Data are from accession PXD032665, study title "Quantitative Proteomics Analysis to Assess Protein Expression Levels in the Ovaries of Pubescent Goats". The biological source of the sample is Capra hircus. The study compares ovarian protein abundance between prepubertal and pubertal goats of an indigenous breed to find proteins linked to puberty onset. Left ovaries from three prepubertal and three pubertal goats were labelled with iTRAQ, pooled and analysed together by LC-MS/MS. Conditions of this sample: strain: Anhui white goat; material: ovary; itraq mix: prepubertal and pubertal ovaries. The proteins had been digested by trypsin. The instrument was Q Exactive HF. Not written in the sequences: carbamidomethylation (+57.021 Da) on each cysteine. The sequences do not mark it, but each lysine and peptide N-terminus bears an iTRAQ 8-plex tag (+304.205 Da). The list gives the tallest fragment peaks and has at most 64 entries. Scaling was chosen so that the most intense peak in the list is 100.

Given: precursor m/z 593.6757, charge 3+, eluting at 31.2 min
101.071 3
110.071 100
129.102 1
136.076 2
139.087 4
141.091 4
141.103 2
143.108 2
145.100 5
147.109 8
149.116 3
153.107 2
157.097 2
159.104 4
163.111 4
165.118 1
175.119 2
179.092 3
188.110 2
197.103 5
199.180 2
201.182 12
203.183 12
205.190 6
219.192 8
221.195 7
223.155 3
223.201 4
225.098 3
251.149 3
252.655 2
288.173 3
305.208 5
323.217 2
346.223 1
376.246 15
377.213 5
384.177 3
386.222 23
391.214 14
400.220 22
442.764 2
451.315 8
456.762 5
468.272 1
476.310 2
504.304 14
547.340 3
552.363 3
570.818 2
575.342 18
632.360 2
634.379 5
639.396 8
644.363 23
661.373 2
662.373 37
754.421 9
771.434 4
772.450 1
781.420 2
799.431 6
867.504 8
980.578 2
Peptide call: AQASHLLDSTK (confidence 0.99)
Precursor mass error: -5.3 ppm | Share of listed intensity explained: 67% | Precursor neutral mass: 1778.005 Da | Order not shown by the fragments: none
Peak labels: immonium Q (101.071); immonium H (110.071); int. SH-CO (197.103); int. HL-CO (223.155); int. SH (225.098); int. HL (251.149); b1+ (376.246); b5-H2O++ (391.214); b5++ (400.220); y1+ (451.315); b6++ (456.762); a2+ (476.310); b2+ (504.304); y2+ (552.363); b8++ (570.818); b3+ (575.342); a4+ (634.379); y3+ (639.396); b4-H2O+ (644.363); b4+ (662.373); y4+ (754.421); a5+ (771.434); b5-H2O+ (781.420); b5+ (799.431); y5+ (867.504)